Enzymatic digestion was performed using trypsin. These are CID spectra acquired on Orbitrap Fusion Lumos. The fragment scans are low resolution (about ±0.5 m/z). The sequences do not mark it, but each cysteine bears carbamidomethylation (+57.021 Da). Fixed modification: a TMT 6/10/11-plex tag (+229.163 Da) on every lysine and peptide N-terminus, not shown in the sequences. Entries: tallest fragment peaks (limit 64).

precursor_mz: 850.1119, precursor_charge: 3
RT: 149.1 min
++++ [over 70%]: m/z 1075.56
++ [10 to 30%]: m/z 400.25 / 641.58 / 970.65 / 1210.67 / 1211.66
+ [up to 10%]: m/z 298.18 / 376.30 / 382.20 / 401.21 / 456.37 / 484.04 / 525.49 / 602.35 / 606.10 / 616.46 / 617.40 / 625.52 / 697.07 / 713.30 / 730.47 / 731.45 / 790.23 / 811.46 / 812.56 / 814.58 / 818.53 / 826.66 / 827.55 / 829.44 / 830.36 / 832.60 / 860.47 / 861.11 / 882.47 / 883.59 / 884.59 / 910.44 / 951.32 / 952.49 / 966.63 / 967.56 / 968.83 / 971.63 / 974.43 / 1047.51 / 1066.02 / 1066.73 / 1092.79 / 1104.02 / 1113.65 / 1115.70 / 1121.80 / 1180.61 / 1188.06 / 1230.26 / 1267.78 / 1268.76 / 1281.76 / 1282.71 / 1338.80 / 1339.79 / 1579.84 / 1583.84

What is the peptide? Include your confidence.
LLCPLGSPAEAPFHVQSDPQR
Probability: 99%

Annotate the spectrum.
y3-H2O at 382.20 | y3 at 400.25 | y3 isotope at 401.21 | b2 at 456.37 | y5 at 602.35 | y10(2+) at 606.10 | b3 at 616.46 | b3 isotope at 617.40 | y11(2+) at 641.58 | y6 at 730.47 | y6 isotope at 731.45 | y14(2+) at 790.23 | y7-H2O at 811.46 | b5 at 826.66 | b5 isotope at 827.55 | y7 at 829.44 | y7 isotope at 830.36 | b14(2+) at 860.47 | b6 at 883.59 | b6 isotope at 884.59 | b15(2+) at 910.44 | y8 at 966.63 | b7 at 970.65 | b7 isotope at 971.63 | y9 at 1113.65 | y10 at 1210.67 | b10 at 1267.78 | b10 isotope at 1268.76 | y11 at 1281.76 | b11 at 1338.80

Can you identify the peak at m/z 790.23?
You are looking at y14(2+) at m/z 790.23, which corresponds to the last 14 residues (PAEAPFHVQSDPQR), charge 2+.